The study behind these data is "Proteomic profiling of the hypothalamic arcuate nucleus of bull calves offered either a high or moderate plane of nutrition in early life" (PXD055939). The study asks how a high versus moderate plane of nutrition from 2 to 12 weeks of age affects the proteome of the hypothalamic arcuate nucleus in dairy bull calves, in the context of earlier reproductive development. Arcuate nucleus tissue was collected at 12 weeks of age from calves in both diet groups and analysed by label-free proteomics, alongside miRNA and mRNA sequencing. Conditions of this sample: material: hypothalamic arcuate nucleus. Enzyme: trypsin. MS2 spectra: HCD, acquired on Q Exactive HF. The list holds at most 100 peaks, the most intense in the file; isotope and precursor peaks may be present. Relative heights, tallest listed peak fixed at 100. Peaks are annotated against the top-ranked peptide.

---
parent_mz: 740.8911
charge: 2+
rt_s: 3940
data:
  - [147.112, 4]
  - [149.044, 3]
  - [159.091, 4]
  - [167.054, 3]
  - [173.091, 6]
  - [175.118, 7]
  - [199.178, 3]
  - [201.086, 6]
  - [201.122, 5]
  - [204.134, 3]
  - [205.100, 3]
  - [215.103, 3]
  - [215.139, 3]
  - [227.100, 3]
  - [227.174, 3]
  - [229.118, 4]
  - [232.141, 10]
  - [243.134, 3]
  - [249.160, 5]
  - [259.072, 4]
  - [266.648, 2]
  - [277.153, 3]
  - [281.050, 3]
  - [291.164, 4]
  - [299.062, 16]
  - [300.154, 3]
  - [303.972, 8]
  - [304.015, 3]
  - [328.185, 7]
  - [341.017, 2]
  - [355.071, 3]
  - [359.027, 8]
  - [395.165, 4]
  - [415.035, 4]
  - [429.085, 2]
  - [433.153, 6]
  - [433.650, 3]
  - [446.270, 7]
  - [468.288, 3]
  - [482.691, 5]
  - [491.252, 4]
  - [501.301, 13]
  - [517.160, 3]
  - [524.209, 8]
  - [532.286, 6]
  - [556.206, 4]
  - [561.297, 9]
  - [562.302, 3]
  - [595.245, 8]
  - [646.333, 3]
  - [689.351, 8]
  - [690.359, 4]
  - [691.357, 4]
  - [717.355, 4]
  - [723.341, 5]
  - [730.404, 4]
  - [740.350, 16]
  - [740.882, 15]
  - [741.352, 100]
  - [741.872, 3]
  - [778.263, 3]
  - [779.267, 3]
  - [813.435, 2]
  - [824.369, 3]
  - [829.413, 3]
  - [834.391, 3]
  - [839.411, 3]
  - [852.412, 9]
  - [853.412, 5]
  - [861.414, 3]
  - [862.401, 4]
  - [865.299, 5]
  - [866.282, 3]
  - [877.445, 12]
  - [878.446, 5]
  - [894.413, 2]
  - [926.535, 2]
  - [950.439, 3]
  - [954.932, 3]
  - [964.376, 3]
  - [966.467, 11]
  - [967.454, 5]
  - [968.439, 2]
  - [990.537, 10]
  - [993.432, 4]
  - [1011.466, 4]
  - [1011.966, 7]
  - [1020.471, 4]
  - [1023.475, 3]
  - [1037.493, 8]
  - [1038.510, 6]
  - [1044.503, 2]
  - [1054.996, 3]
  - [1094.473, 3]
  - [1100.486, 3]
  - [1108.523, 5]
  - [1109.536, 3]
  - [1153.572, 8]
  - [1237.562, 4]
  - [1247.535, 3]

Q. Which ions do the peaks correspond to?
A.
  147.112 y1
  204.134 y2
  291.164 y3
  501.301 y5
  730.404 y7
  877.445 y8
  990.537 y9
  1153.572 y10
  215.103 b2
  328.185 b3
  491.252 b4
  852.412 b7
  834.391 b7-18
  740.882 precursor(2+)
  853.412 b7+i
  878.446 y8+i

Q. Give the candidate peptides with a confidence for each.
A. VDIYIM[+15.9949]TQPLSGK, confident, 99%